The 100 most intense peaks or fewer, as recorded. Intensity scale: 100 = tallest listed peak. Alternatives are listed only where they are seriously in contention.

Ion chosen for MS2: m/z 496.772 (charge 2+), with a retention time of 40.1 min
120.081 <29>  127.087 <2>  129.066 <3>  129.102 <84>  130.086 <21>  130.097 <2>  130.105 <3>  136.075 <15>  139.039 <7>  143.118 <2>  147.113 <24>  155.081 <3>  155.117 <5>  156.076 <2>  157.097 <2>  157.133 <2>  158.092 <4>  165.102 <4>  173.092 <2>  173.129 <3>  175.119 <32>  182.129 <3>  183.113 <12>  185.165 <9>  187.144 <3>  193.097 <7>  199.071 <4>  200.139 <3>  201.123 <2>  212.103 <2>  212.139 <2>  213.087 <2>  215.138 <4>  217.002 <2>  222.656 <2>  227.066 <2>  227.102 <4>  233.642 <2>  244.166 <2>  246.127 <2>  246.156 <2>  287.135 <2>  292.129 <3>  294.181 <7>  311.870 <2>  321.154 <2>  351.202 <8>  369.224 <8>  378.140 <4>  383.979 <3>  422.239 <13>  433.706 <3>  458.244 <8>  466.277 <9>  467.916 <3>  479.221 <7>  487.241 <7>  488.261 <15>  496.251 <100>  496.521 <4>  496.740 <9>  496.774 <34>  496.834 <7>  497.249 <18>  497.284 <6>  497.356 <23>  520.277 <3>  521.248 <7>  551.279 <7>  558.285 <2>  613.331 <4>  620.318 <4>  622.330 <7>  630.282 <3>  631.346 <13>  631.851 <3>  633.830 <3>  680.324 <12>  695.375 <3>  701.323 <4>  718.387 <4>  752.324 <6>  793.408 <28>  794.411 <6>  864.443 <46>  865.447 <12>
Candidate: KALEEAGFK (high, 99%)
Molecular formula: C45H73N11O14
Theoretical neutral mass: 991.5338 Da
Explained intensity: 46%
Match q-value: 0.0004
Neutral mass: 991.529 Da
Fragment annotation: imm F (120.081); y1-H2O (129.102); y1-NH3 (130.086); y1-H2O isotope (130.105); y1 (147.113); b2-H2O (182.129); b2-NH3 (183.113); b2 (200.139); y2 (294.181); y3 (351.202); y4 (422.239); precursor-NH3++ (488.261); precursor++ (496.774); y5 (551.279); y6 (680.324); y7 (793.408); y7 isotope (794.411); y8 (864.443); y8 isotope (865.447)

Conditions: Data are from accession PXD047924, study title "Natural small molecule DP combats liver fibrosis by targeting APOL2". Species of origin: Homo sapiens. The sample: strain: LX-2; material: hepatic stellate cells (live-cell labeling); comparison: 10 µM DP-PT probe versus no-probe control. Proteins were digested with trypsin. Run on Q Exactive, fragmented with HCD.